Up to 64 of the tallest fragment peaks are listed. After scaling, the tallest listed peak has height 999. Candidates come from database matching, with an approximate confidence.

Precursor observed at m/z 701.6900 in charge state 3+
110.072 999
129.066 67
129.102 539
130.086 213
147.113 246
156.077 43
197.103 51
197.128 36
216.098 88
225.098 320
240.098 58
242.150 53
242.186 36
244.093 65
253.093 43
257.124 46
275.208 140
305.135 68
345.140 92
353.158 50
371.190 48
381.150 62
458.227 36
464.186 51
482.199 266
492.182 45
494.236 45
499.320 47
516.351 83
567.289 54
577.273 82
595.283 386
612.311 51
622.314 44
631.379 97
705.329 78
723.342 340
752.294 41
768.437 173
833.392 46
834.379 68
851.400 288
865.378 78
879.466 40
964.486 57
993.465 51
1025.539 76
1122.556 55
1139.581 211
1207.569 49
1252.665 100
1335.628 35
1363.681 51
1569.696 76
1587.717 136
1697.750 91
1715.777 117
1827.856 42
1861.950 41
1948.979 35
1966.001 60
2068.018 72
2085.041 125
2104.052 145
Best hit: HSQELQQLNEQHDQLKK 99%
Modifications: none; Formula: C88H143N29O31; Calculated mass: 2102.0505 Da; Matched intensity: 86%; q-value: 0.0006; Neutral mass: 2102.048 Da; Stretches of unproven order: none
Fragment assignments:
110.072 999 immonium H
129.066 67 ?
129.102 539 y1-H2O+
130.086 213 y1-NH3+
147.113 246 y1+
156.077 43 ?
197.103 51 a2+
197.128 36 ?
216.098 88 SQ internal
225.098 320 b2+
240.098 58 ?
242.150 53 LQ internal
242.186 36 LK internal
244.093 65 NE internal
253.093 43 HD internal
257.124 46 QQ internal
275.208 140 y2+
305.135 68 ?
345.140 92 SQE internal
353.158 50 b3+
371.190 48 QEL internal
381.150 62 QHD internal
458.227 36 SQEL internal
464.186 51 b4-H2O+
482.199 266 b4+
492.182 45 ?
494.236 45 HDQL internal
499.320 47 y4-NH3+
516.351 83 y4+
567.289 54 a5+
577.273 82 b5-H2O+
595.283 386 b5+
612.311 51 ?
622.314 44 ?
631.379 97 y5+
705.329 78 b6-H2O+
723.342 340 b6+
752.294 41 ?
768.437 173 y6+
833.392 46 b7-H2O+
834.379 68 b7-NH3+
851.400 288 b7+
865.378 78 ?
879.466 40 y7-NH3+
964.486 57 b8+
993.465 51 ?
1025.539 76 y8+
1122.556 55 y9-NH3+
1139.581 211 y9+
1207.569 49 b10+
1252.665 100 y10+
1335.628 35 b11+
1363.681 51 ?
1569.696 76 b13-H2O+
1587.717 136 b13+
1697.750 91 b14-H2O+
1715.777 117 b14+
1827.856 42 ?
1861.950 41 y15-NH3+
1948.979 35 y16-NH3+
1966.001 60 y16+
2068.018 72 ?
2085.041 125 ?
2104.052 145 ?

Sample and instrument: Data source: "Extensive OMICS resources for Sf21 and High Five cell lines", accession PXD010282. Species listed for the study: Spodoptera frugiperda and Trichoplusia ni. The digestion used trypsin. Charge deconvolution was applied to those fragments whose charge was readable.